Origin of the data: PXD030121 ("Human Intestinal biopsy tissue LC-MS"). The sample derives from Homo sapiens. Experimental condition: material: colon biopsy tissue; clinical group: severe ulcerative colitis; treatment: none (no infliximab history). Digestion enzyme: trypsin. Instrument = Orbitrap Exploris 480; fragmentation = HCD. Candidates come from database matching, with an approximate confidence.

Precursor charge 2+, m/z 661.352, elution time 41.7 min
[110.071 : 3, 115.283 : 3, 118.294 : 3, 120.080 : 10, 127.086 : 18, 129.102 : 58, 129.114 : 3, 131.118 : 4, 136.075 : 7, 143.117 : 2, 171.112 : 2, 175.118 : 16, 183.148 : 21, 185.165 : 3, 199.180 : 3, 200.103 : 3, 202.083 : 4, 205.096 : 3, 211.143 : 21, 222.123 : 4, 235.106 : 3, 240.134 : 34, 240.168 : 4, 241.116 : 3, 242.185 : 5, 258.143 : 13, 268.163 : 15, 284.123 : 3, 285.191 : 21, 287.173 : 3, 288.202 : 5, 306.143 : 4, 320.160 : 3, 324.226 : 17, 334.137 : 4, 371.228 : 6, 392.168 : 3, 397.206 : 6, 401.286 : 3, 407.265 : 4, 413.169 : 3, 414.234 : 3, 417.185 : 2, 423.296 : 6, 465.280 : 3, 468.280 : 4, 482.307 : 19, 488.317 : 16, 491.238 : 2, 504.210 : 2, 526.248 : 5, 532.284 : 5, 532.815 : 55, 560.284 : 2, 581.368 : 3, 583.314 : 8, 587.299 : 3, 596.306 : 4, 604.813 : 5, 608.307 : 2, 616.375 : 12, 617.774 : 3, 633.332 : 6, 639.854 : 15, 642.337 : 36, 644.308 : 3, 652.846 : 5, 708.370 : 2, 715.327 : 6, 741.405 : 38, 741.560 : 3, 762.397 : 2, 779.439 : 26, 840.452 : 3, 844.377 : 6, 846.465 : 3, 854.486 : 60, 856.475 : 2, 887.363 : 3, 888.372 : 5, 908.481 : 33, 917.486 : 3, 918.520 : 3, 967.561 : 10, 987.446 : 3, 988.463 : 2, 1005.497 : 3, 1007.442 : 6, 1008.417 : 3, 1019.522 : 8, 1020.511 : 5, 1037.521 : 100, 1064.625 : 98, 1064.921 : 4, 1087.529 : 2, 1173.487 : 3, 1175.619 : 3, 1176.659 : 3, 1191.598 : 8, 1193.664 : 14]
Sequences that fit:
1. LK[Carbamyl]EEYQSLIR - strong, 90%
Chemical formula: C58H96N16O19
Calculated monoisotopic mass: 1320.7038 Da
Matched intensity: 28%
Backbone bonds with an ion: 9 of 9
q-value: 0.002
Organism: Homo sapiens
Measured neutral mass: 1320.689 Da
Fragment annotation:
129.114  imm R
136.075  imm Y
175.118  y1
268.163  b2-NH3
285.191  b2
288.202  y2
397.206  b3-NH3
401.286  y3
414.234  b3
488.317  y4
526.248  b4-NH3
596.306  y9-NH3(2+)
604.813  y9(2+)
616.375  y5
652.846  prec-NH3(2+)
779.439  y6
908.481  y7
1037.521  y8
1191.598  y9-NH3